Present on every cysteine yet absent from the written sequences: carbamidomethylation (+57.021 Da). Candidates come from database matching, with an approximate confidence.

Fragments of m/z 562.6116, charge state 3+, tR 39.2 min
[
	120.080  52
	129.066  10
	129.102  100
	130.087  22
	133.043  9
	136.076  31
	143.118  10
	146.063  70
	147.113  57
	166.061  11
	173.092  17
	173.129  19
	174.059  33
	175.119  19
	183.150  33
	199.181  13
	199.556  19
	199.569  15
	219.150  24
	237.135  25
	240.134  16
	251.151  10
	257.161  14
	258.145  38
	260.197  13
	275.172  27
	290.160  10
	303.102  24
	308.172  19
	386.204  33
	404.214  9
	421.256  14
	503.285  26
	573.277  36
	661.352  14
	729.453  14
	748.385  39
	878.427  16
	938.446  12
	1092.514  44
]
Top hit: (ac)-MLAVHSEQSGTVEQK (prob. 99%)
PTMs: acetylation on the N-terminus; Monoisotopic mass: 1684.8090 Da; Precursor mass error: +2.3 ppm; Explained intensity: 59%; Backbone bonds with an ion: 8 of 14; Protein: N-terminal methionine N(alpha)-acetyltransferase NatE (G4V884); Residues: 1-15; Residues the ladder does not order: L2-H5, S6-Q8, G10-T11
Peak labels: 147.113 -> y_1+, 275.172 -> y_2+, 404.214 -> y_3+, 503.285 -> y_4+, 661.352 -> y_6+, 748.385 -> y_7+, 1092.514 -> y_10+, 174.059 -> b_1+, 938.446 -> b_8+, 129.102 -> y_1-H2O+, 130.087 -> y_1-NH3+, 257.161 -> y_2-H2O+, 258.145 -> y_2-NH3+, 386.204 -> y_3-H2O+, 146.063 -> a_1+, 237.135 -> int(VH), 308.172 -> int(AVH), 421.256 -> int(LAVH)

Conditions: The sample comes from Schistosoma mansoni. The study maps the proteins of the esophagus and gut of adult Schistosoma mansoni to find vaccine candidates targeted by protective immunity. Dissected esophageal fragments and male heads were compared by shotgun proteomics with the posterior third of the male body, used as a reference proteome for relative quantification. The proteins had been digested by trypsin.